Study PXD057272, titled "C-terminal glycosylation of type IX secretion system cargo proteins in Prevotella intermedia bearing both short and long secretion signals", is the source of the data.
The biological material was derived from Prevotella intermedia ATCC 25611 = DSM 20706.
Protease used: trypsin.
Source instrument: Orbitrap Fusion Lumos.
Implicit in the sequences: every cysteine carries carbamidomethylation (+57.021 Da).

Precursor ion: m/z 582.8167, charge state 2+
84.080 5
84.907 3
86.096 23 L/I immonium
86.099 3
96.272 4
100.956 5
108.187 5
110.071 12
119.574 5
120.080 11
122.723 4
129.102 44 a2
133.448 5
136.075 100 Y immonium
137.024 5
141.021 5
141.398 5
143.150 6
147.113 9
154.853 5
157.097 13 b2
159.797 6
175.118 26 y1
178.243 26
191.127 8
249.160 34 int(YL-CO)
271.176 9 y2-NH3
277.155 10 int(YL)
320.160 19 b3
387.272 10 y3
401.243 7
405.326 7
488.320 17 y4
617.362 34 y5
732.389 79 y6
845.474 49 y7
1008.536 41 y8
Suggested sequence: GVYLDETVLR
Conf.: very high
Close rivals: none close
Chemical formula: C52H85N13O17 | Calculated mass: 1163.6186 Da | Precursor error: +0.2 ppm | Cleavages seen: 7 of 9 | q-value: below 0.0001